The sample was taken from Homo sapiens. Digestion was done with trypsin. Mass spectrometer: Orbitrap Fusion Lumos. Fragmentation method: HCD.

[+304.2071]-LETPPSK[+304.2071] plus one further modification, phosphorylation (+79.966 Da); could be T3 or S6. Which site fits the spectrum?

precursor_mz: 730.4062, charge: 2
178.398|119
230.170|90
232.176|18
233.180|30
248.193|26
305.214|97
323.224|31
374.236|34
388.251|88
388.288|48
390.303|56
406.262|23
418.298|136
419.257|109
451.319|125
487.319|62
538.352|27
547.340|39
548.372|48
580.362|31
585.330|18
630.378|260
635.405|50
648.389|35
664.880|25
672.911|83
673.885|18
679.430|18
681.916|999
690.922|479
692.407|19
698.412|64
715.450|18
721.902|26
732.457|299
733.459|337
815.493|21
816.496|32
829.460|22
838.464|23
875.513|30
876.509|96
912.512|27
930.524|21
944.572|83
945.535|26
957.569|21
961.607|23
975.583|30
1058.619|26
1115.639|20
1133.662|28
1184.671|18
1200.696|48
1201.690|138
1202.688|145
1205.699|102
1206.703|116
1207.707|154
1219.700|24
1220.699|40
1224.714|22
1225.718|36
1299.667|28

A modification at T3 accounts for y2+ at 538.352, y3+ at 635.405 and y4+ at 732.457, whereas one at S6 does not. The modification lies on T3, hence [+304.2071]-LET[+79.9663]PPSK[+304.2071].

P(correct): 99%
Annotated peaks: 305.214 = cleaved tag; 390.303 = a1+; 418.298 = b1+; 451.319 = y1+; 538.352 = y2+; 547.340 = b2+; 630.378 = b3-H3PO4+; 635.405 = y3+; 732.457 = y4+; 815.493 = y5-H3PO4+